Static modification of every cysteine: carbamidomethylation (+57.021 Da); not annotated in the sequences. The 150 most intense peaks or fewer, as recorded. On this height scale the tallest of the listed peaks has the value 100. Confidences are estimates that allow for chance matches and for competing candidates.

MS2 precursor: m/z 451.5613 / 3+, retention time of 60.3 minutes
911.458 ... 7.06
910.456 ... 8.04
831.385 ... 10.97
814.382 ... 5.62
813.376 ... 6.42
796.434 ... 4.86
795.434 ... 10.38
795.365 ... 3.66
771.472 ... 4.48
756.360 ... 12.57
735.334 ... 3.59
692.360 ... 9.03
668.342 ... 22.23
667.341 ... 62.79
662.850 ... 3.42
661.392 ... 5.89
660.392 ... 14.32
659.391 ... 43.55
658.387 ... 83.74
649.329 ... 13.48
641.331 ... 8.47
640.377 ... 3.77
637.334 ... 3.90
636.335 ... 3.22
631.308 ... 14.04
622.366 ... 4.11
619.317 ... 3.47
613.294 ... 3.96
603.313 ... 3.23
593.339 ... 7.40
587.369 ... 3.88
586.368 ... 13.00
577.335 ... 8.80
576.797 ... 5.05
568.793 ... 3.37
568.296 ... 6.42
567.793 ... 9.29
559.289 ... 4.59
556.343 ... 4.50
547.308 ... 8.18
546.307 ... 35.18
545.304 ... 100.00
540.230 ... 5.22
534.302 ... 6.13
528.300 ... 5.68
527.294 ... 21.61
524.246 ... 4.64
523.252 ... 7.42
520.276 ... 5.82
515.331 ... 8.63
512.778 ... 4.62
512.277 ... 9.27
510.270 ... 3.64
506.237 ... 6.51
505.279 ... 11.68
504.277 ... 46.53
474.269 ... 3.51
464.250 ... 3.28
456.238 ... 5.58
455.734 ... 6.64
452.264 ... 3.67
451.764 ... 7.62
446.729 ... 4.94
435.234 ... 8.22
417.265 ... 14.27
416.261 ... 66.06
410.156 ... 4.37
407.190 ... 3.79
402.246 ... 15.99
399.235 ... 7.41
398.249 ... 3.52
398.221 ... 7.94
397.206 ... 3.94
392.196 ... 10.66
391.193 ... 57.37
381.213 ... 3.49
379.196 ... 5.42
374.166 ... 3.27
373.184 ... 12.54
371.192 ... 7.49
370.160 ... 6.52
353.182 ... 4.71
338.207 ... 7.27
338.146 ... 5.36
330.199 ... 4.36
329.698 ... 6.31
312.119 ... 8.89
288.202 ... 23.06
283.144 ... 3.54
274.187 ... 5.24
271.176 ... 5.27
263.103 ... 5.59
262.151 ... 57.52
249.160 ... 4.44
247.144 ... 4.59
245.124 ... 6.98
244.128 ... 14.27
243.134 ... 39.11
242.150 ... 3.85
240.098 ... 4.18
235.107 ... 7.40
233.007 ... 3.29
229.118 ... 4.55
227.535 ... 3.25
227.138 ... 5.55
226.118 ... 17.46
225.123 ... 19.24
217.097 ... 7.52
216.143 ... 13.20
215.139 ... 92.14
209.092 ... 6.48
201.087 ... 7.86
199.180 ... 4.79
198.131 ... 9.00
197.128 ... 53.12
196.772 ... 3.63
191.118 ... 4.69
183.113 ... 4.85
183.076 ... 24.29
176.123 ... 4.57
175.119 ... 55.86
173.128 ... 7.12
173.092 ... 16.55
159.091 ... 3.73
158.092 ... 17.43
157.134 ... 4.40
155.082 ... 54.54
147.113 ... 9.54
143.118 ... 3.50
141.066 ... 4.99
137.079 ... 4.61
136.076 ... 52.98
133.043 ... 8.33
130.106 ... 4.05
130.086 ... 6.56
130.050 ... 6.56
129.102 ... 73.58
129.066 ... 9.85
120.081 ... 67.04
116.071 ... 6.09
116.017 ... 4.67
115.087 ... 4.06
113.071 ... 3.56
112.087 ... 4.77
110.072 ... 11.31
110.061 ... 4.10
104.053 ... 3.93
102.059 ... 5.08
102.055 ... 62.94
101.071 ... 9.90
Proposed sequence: EAELDKYLESR [0.99]
PTMs: none
Calculated monoisotopic mass: 1351.6620 Da
Matched intensity: 34%
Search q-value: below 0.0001
Protein match: Protein phosphatase 1A (ppm1aa, A0A8C4GWF7)
Measured neutral mass: 1351.662 Da
Matched peaks: y1 175.119, y2 262.151, y3 391.193, y4 504.277, y5 667.341, y6 795.434, y6++ 398.221, y7 910.456, y7++ 455.734, y8++ 512.277, y9++ 576.797, b2 201.087, y1-NH3 158.092, y2-NH3 245.124, y3-H2O 373.184, y3-NH3 374.166, y4-NH3++ 244.128, y5-H2O 649.329, y7-H2O++ 446.729, y9-H2O++ 567.793, y10-H2O++ 603.313, b2-H2O 183.076, b3-H2O 312.119, b5-H2O 540.230, b7-H2O 831.385, a1 102.055, a2 173.092, internal DKY 407.190, internal LDKY 520.276, R-NH3 immonium 112.087, Y immonium 136.076, Y immonium isotope 137.079, y1 isotope 176.123, y3 isotope 392.196, y7++ isotope 456.238, y4 isotope 505.279, y8++ isotope 512.778, y9-H2O++ isotope 568.296, y9-H2O++ 2nd isotope 568.793, y5 isotope 668.342, y6 isotope 796.434, y7 isotope 911.458

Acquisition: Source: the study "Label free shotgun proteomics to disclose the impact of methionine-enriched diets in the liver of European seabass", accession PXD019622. Origin (species): Dicentrarchus labrax. Digest: trypsin. Acquisition was done on Q Exactive.